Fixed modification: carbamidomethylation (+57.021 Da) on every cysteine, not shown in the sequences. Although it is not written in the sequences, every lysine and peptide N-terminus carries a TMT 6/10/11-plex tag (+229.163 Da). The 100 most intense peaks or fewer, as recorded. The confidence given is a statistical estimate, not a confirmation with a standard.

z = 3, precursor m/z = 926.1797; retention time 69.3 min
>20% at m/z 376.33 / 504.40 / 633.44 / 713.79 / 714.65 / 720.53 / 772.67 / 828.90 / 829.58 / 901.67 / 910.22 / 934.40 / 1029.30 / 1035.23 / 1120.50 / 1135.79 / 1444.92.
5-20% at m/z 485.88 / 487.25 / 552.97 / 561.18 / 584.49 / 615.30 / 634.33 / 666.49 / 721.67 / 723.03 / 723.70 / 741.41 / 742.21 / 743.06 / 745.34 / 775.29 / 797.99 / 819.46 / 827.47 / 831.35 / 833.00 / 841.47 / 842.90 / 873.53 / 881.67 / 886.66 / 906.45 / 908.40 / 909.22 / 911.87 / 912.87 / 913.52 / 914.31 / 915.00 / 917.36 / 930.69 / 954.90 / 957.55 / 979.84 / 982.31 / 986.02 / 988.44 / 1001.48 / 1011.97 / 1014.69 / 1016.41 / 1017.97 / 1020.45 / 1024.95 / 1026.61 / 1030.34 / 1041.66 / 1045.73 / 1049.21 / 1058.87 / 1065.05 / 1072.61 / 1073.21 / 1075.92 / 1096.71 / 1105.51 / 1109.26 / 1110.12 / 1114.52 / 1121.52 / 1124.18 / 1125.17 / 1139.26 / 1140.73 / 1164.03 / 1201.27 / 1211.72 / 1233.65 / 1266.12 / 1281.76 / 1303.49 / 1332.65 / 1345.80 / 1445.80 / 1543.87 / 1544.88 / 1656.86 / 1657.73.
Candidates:
  PLLLAGYEDGSVVLWDVSEQK, 99%
Molecular formula: C122[13C]8H204N26[15N]2O38 | Mass error: +2.6 ppm | Intensity explained: 43% | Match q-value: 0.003 | Organism: Homo sapiens | Order taken from the database: P1-L4, A5-Y7, E8-S11
Peak labels: y1 376.33 | y2 504.40 | y3-H2O 615.30 | y3 633.44 | y3 13C 634.33 | b4 666.49 | y4 720.53 | y4 13C 721.67 | b12(2+) 723.03 | b13(2+) 772.67 | y5 819.46 | b14(2+) 828.90 | y14-H2O(2+) 901.67 | y6 934.40 | b7 957.55 | b16(2+) 979.84 | b17(2+) 1029.30 | b18(2+) 1072.61 | y7 1120.50 | y7 13C 1121.52 | b20(2+) 1201.27 | y8 1233.65 | y9 1332.65 | b11 1345.80 | b12 1444.92 | b12 13C 1445.80 | b13 1543.87 | b13 13C 1544.88 | b14 1656.86 | b14 13C 1657.73

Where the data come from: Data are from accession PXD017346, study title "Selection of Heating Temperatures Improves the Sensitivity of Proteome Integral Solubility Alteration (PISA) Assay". Species of origin: Homo sapiens. Experimental condition: material: cell line lysate. Proteins were digested with trypsin. Tandem mass spectra were obtained on Orbitrap Fusion by means of CID fragmentation. Fragments were measured at unit resolution, so match them within 0.5 m/z.